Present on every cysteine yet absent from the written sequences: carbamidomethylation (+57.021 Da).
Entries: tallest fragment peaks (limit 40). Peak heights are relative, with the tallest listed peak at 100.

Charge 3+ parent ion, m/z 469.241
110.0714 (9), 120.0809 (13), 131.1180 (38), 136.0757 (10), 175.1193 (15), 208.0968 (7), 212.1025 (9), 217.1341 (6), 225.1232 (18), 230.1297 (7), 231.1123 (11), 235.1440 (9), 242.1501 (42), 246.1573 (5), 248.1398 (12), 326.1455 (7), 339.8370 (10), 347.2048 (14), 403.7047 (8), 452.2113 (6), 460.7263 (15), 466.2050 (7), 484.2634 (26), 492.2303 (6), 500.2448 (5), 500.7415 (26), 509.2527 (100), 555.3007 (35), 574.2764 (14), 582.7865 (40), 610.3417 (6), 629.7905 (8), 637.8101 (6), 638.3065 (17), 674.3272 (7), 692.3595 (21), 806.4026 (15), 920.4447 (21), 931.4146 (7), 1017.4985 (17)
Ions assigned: 509.2527 = y9²⁺, 242.1501 = b2, 582.7865 = y10²⁺, 555.3007 = y5, 484.2634 = y4, 500.7415 = y9-NH3²⁺, 920.4447 = y8, 692.3595 = y6, 225.1232 = b2-NH3, 1017.4985 = y9, 638.3065 = y11-NH3²⁺, 460.7263 = y8²⁺, 175.1193 = y1, 806.4026 = y7, 574.2764 = y10-NH3²⁺, 347.2048 = y3, 120.0809 = imm. F, 339.8370 = y9³⁺, 212.1025 = PN internal, 110.0714 = imm. H, 403.7047 = y7²⁺, 326.1455 = PNN internal, 637.8101 = y11-H2O²⁺, 452.2113 = y8-NH3²⁺, 246.1573 = y2, 500.2448 = y9-H2O²⁺
Match: IQFPNNHAHTAR (firm, 99%)
Modified residues: none
Molecular formula: C61H92N22O17
Monoisotopic mass: 1404.7011 Da
Share of listed intensity explained: 79%
Bonds covered: 10 of 11
Neutral mass: 1404.701 Da
Residues the ladder does not order: I1-Q2

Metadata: The sample derives from Saccharomyces cerevisiae. Conditions of this sample: strain: W303 background; material: cell extract immunoprecipitate; time: mid S-phase; extract: IgG immunoprecipitation, gel lane cut into 40 slices. Digestion protease: trypsin. Run on Orbitrap Exploris 480.